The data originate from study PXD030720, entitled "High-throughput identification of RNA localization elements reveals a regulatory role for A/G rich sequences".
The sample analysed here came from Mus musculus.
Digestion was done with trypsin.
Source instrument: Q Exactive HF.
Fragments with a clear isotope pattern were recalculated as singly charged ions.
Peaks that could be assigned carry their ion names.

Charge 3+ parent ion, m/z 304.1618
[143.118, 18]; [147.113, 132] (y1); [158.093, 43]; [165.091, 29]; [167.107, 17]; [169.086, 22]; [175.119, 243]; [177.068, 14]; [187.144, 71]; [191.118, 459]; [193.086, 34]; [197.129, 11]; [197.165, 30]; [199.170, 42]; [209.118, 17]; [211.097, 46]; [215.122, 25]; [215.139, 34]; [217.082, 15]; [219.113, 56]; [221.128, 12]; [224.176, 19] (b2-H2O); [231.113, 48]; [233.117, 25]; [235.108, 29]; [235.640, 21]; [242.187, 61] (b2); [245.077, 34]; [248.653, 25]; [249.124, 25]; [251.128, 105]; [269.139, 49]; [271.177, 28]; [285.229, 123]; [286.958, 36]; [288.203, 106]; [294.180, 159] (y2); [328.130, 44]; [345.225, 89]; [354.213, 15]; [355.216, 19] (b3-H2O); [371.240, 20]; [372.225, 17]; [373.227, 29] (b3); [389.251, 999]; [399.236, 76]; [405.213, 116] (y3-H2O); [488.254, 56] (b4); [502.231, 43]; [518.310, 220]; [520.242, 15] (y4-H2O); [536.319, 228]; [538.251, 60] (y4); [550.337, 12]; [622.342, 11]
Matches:
1. KIMDEFK (prob. 98%)
Modified residues: none; Elemental formula: C41H67N9O12S; Calculated mass: 909.4630 Da; Mass error: +0.6 ppm; Bonds covered: 5 of 6; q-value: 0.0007; Protein match: Vigilin (Hdlbp, Q8VDJ3); Residues whose order the peaks leave open: K1-I2